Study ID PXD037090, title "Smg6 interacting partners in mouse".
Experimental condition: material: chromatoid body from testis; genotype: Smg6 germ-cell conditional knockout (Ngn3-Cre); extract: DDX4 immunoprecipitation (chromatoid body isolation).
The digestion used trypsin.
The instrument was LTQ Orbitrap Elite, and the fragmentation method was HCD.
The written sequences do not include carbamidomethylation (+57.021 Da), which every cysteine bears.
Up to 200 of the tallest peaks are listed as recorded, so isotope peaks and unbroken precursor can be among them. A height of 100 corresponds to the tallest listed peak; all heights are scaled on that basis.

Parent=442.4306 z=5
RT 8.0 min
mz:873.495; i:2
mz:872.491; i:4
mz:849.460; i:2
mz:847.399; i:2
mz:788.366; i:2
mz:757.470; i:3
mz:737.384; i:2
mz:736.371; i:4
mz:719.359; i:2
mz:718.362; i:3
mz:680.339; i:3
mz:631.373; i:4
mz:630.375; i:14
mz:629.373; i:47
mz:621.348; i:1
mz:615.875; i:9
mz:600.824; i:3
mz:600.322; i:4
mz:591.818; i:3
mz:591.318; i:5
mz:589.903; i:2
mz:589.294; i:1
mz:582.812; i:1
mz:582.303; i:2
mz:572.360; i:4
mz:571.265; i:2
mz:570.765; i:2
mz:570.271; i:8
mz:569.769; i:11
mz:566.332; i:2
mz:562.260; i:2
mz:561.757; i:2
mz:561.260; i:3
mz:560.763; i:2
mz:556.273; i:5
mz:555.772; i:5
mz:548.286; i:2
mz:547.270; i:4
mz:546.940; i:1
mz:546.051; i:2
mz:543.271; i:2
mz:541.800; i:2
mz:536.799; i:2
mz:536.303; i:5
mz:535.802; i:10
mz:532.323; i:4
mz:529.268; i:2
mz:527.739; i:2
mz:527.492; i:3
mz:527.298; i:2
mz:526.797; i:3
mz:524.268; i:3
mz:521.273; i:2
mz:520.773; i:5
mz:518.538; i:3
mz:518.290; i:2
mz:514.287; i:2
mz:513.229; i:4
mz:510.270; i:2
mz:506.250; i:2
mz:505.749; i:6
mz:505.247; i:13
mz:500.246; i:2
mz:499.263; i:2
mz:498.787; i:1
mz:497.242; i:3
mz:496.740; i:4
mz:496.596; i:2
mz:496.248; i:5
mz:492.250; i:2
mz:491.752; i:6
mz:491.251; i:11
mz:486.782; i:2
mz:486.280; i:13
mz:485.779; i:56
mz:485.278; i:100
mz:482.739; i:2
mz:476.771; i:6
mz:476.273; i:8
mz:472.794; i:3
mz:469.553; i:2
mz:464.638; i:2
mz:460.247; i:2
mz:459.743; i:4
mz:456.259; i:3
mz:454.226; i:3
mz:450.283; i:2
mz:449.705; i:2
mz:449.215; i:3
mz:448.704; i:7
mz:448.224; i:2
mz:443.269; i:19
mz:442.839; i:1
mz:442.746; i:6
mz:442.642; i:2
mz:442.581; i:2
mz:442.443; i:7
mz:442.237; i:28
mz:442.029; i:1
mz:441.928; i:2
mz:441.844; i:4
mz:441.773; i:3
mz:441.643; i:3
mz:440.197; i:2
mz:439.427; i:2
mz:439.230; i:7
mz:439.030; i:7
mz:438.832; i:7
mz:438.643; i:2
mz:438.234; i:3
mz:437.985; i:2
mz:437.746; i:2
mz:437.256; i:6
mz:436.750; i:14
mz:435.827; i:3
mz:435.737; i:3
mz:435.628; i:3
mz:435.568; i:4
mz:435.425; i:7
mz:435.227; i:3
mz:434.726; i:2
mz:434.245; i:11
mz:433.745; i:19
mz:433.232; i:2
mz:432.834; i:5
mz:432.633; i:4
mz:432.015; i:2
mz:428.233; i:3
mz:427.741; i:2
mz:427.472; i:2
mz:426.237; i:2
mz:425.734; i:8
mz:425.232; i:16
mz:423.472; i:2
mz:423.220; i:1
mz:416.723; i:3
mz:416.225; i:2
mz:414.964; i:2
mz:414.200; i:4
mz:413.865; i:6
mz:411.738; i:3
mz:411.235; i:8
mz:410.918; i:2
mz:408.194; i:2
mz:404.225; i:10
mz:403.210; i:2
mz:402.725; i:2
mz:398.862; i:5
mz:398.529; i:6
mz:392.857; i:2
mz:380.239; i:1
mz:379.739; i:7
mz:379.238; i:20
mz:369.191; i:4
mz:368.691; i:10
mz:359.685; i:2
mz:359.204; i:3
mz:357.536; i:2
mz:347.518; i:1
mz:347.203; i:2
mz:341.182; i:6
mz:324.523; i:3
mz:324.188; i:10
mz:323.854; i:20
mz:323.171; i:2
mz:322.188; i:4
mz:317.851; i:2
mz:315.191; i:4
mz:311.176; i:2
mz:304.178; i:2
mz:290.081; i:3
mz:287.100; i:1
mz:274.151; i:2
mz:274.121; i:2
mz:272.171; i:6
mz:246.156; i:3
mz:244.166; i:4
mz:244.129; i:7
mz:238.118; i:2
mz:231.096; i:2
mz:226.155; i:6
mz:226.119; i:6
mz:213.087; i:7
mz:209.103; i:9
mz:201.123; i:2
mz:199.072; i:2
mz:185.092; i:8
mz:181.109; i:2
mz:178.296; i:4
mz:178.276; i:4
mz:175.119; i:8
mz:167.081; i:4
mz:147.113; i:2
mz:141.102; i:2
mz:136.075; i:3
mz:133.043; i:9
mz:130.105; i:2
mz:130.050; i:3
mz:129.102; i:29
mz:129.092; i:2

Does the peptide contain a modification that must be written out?
Modifications to report: none.

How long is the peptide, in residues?
Length: 20 residues.

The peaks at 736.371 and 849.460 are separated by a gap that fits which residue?
The two peaks differ by 113.089; this matches leucine or isoleucine (L/I), residue mass 113.084.

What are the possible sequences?
HALKNGDICETPDKPKGTAR (confidence 99%)

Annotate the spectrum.
mz,ion
133.043,immonium C(cam)
175.119,y1
181.109,a2
185.092,int PD-CO
209.103,b2
213.087,int PD
226.155,int KP
231.096,int ET
244.129,int DK
246.156,y2
274.121,int IC
274.151,b5-NH3^2
287.100,int NGD
290.081,int CE
304.178,b3-H2O
311.176,b6^2
315.191,y6^2
322.188,b3
323.854,y9^3
324.188,y9^3 iso1
324.523,y9^3 iso2
341.182,int PDK
347.203,y3
357.536,y10^3
359.685,b7-H2O^2
368.691,b7^2
369.191,b7^2 iso1
379.238,y7^2
379.739,y7^2 iso1
380.239,y7^2 iso2
404.225,y4
413.865,b11^3
414.200,b11^3 iso1
416.225,b8-H2O^2
416.723,b8-NH3^2
425.232,b8^2
425.734,b8^2 iso1
426.237,b8^2 iso2
427.741,y8-H2O^2
436.750,y8^2
437.256,y8^2 iso1
438.234,int PDKP
438.832,precursor-H2O^5
439.030,precursor-H2O^5 iso1
439.230,precursor-H2O^5 iso2
439.427,precursor-H2O^5 iso3
450.283,b4
476.273,y9-H2O^2
476.771,y9-H2O^2 iso1
485.278,y9^2
485.779,y9^2 iso1
486.280,y9^2 iso2
486.782,y9^2 iso3
505.247,b9^2
505.749,b9^2 iso1
506.250,b9^2 iso2
526.797,y10-H2O^2
527.298,y10-H2O^2 iso1
532.323,y5
535.802,y10^2
536.303,y10^2 iso1
536.799,y10^2 iso2
560.763,b10-H2O^2
561.260,b10-NH3^2
561.757,b10-NH3^2 iso1
566.332,int PDKPK
569.769,b10^2
570.271,b10^2 iso1
591.318,y11-H2O^2
591.818,y11-H2O^2 iso1
600.322,y11^2
600.824,y11^2 iso1
621.348,b6
629.373,y6
630.375,y6 iso1
631.373,y6 iso2
680.339,y12^2
718.362,b7-H2O
719.359,b7-H2O iso1
736.371,b7
757.470,y7
849.460,b8
872.491,y8
873.495,y8 iso1

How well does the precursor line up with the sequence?
Taking 442.4296 as the calculated m/z, the error equals +2.2 ppm.

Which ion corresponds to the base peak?
At m/z 485.278: y9^2, corresponding to the last 9 residues (PDKPKGTAR), charge 2+.